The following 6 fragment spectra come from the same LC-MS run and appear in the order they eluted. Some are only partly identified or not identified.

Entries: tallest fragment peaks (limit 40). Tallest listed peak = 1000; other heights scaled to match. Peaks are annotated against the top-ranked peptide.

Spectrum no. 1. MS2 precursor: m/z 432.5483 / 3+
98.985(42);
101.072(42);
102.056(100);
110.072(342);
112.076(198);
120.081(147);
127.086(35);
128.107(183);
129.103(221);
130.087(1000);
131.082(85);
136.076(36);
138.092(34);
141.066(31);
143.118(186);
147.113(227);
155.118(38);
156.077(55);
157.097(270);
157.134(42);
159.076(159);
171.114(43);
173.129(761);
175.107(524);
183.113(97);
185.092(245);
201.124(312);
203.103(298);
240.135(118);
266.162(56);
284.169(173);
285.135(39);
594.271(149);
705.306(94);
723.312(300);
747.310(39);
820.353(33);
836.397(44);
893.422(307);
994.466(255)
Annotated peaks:
147.11 → y_1 +K
893.42 → y_8
994.47 → y_9 +T
129.10 → y_1-H2O
130.09 → y_1-NH3
102.06 → immonium E
Peptide: MAVTSEATTAWK
Reliability: weak, 45%
Measured neutral mass: 1294.623 Da

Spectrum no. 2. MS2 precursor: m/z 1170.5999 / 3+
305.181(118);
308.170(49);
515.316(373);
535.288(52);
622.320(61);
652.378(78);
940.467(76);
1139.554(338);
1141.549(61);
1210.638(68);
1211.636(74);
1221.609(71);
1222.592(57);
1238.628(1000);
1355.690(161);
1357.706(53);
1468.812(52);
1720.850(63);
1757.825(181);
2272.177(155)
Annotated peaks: none
Peptide: no confident match
Measured neutral mass: 3508.778 Da
Seems to contain ions of: HGIYNQNLQAVPPTGSISYINNSTSSIHPIASK/3 at m/z 1170.27, with y_3 305.18, b_3 308.17, y_5 515.32, y_6 652.38, b_8 940.47, b_10 1139.55, b_11 1238.63, y_13 1355.69

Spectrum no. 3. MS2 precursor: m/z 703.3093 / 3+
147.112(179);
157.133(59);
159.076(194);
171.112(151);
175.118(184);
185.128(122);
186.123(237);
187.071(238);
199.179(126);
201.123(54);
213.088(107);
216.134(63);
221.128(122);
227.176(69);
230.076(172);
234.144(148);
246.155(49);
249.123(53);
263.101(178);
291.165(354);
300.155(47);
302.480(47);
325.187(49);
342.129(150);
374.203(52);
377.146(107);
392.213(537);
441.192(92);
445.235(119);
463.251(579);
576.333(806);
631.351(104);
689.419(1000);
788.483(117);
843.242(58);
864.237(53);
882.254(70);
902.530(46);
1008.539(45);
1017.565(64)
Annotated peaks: none
Peptide: unknown
Measured neutral mass: 2106.906 Da

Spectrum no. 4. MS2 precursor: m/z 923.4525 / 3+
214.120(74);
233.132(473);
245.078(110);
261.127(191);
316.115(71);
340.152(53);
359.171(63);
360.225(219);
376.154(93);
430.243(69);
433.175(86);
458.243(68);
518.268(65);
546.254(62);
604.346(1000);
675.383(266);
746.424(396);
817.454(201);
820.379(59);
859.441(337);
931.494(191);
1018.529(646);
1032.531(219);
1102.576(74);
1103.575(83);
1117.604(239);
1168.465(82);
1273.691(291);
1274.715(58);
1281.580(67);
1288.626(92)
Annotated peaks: none
Peptide: not identified
Measured neutral mass: 2767.336 Da

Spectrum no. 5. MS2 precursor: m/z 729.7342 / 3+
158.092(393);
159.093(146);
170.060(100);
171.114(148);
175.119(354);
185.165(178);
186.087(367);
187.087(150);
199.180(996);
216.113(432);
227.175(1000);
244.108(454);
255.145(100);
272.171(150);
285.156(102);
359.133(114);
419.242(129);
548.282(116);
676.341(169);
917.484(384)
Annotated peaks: none
Peptide: not identified
Measured neutral mass: 2186.181 Da

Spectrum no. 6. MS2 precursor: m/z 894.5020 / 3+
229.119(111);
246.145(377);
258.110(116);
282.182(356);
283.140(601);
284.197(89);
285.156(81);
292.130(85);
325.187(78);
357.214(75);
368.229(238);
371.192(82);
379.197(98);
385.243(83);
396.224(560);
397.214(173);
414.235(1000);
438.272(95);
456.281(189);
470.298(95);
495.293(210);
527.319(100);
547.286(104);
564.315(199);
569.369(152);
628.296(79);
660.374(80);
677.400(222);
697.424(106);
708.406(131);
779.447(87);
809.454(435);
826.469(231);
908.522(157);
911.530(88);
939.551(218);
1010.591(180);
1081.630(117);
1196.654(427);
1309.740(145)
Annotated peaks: none
Peptide: unassigned
Measured neutral mass: 2680.484 Da

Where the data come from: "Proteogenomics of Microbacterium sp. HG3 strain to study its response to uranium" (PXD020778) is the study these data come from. Organism(s): Microbacterium sp. Recorded for this sample: strain: HG3. Enzyme used for proteolysis: trypsin. Data acquired on Q Exactive HF.